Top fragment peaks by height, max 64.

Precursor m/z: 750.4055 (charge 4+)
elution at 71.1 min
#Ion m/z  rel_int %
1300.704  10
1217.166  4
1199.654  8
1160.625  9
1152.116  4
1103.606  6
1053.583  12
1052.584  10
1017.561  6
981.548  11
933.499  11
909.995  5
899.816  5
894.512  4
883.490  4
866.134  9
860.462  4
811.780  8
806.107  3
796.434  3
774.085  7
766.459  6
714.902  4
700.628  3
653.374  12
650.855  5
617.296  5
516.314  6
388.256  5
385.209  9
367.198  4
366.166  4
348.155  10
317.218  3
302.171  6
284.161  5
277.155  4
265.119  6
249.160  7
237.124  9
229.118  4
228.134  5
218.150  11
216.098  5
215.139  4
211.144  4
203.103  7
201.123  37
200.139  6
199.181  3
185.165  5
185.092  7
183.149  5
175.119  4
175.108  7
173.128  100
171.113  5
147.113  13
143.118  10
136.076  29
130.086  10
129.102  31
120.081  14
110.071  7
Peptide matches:
#1 SLTTYLNTASKNLYKTFASQLHQAVAK | 99%
PTMs: none
Calculated mass: 2997.5924 Da
Bond coverage: 22 of 26
Neutral mass: 2997.593 Da
Order not fixed by the main ion series: S1-L2, T8-A9, S10-K11, N12-L13
Annotated peaks:
110.071 → H immonium
120.081 → F immonium
129.102 → y1-H2O
130.086 → y1-NH3
136.076 → Y immonium
143.118 → internal-AV-CO
147.113 → y1
171.113 → internal-AV
173.128 → a2
175.108 → internal-TT-CO
185.092 → internal-TT-H2O
200.139 → y2-H2O
201.123 → b2
203.103 → internal-TT
215.139 → internal-LT
216.098 → internal-NT
218.150 → y2
228.134 → internal-LN
237.124 → internal-TY-CO
249.160 → internal-YL-CO
265.119 → internal-TY
277.155 → internal-YL
284.161 → b3-H2O
302.171 → b3
317.218 → y3
348.155 → internal-TTY-H2O
366.166 → internal-TTY
385.209 → b4-H2O
388.256 → y4
516.314 → y5
650.855 → y12++
653.374 → y6
714.902 → y13++
766.459 → y7
774.085 → y21+++
796.434 → y14++
811.780 → y22+++
866.134 → y23+++
894.512 → y8
899.816 → y24+++
909.995 → y16++
933.499 → y25+++
981.548 → y9
1017.561 → y18++
1052.584 → y10
1053.583 → y10 isotope
1103.606 → y20++
1152.116 → y21-NH3++
1160.625 → y21++
1199.654 → y11
1217.166 → y22++
1300.704 → y12

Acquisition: The digesting enzyme was trypsin. Tandem mass spectra were obtained on Orbitrap Exploris 480 by means of HCD fragmentation.